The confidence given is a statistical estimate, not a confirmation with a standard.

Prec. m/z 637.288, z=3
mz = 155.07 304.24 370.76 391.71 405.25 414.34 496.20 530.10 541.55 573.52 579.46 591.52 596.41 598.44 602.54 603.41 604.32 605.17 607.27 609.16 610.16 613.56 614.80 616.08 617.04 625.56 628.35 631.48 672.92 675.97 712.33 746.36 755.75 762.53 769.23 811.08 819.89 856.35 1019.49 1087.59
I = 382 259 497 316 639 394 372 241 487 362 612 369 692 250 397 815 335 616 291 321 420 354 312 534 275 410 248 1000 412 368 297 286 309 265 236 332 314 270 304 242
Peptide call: HR(+10)PSDHSYSDSTEM(ox)VK(+8)
Est. probability: 0.99
Modified residues: a heavy SILAC label on R2, oxidation on M14 and a heavy SILAC label on K16; Formula: C65[13C]12H118N18[15N]6O30S; Explained intensity: 31%; Cleavages seen: 7 of 15; Protein: Inhibitor of nuclear factor kappa-B kinase subunit alpha (CHUK, O15111); Position in protein: 573-588; Taxon: Homo sapiens; Residues whose order the peaks leave open: H1-R2, P3-D5, S9-S11, T12-V15
Interpreted peaks: y5 = 631.48 | b5 = 603.41 | b6²⁺ = 370.76 | b7²⁺ = 414.34 | y1 = 155.07 | b8²⁺ = 496.20 | b5 iso1 = 604.32 | y13²⁺ or b13²⁺ = 755.75 | b13-H2O²⁺ or y13-H2O²⁺ = 746.36 | b2 = 304.24 | y4 or b9-H2O²⁺ = 530.10

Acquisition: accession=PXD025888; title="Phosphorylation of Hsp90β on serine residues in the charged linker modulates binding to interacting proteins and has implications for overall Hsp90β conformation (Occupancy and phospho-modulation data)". Sampled organism(s): Homo sapiens. Instrument: Orbitrap Fusion. MS2 resolution: low (0.5 m/z tolerance).